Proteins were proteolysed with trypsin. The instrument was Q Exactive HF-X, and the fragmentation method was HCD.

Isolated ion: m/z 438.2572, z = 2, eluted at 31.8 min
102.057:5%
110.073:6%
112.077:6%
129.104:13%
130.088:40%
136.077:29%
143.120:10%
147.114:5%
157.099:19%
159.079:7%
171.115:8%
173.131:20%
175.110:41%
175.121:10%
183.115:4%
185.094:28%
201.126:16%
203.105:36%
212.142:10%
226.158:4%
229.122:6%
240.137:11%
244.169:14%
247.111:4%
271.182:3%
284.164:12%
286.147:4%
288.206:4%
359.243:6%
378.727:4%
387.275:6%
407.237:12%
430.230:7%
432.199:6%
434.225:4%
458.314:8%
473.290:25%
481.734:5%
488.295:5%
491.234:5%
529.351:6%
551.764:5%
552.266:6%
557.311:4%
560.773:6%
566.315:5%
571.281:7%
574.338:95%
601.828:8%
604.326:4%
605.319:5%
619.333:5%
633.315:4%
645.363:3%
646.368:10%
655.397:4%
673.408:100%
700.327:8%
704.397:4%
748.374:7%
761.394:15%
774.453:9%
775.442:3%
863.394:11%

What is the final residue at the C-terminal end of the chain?
The residue is arginine (R).

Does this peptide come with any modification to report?
None.

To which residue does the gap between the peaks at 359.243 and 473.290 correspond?
Difference 114.047, in line with asparagine (N) (residue mass 114.043).

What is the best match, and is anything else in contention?
TTVTNALR - 0.99

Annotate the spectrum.
internal TV-CO 173.131 | a2 175.110 | y1 175.121 | internal TV-H2O 183.115 | b2-H2O 185.094 | internal TV 201.126 | b2 203.105 | y2-NH3 271.182 | b3-H2O 284.164 | y2 288.206 | y3 359.243 | y7-H2O^2+ 378.727 | y4 473.290 | y5-NH3 557.311 | b6-NH3 571.281 | y5 574.338 | y6-H2O 655.397 | y6 673.408 | y7 774.453

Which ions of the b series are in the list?
b2.